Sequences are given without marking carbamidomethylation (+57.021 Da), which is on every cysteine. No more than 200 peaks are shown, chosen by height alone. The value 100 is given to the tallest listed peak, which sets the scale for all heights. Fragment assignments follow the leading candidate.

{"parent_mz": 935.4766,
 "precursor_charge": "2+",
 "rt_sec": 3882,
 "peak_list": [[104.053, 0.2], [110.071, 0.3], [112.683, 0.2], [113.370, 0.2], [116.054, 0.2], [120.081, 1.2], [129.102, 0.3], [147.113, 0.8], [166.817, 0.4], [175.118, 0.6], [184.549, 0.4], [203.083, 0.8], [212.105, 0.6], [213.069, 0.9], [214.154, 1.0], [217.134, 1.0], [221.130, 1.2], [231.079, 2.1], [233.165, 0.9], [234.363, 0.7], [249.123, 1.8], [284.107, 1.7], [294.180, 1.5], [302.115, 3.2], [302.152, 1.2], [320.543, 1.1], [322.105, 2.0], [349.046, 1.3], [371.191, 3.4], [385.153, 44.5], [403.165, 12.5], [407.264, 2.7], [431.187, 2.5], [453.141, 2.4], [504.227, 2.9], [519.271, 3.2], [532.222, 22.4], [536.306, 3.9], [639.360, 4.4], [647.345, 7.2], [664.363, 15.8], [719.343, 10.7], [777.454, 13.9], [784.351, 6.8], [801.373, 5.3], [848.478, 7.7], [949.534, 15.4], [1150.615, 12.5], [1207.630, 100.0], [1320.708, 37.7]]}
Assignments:
147.11  y1 +K
294.18  y2 +F
407.26  y3 +L
536.31  y4 +E
664.36  y5 +Q
777.45  y6 +I
848.48  y7 +A
949.53  y8 +T
1150.62  y10 +NS
1207.63  y11 +G
1320.71  y12 +I
231.08  b2 +(+27.99)-MA
302.12  b3 +A
403.17  b4 +T
129.10  y1-H2O
647.35  y5-NH3
213.07  b2-H2O
284.11  b3-H2O
385.15  b4-H2O
532.22  b5-H2O
203.08  a2
221.13  int TF-CO
249.12  int TF
371.19  int IQE
104.05  M immonium
120.08  F immonium
Plausible peptides:
1. (+27.99)-MAATFIGNSTAIQELFK - 85%
2. other - 15%
Formula: C84H132N20O26S
Cleavages seen: 14 of 16
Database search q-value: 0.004

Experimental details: Organism of origin: Bos taurus. Recorded for this sample: material: purified brain tubulin; treatment: none (purified tubulin). The digest was prepared with trypsin. Data acquired on Q Exactive HF.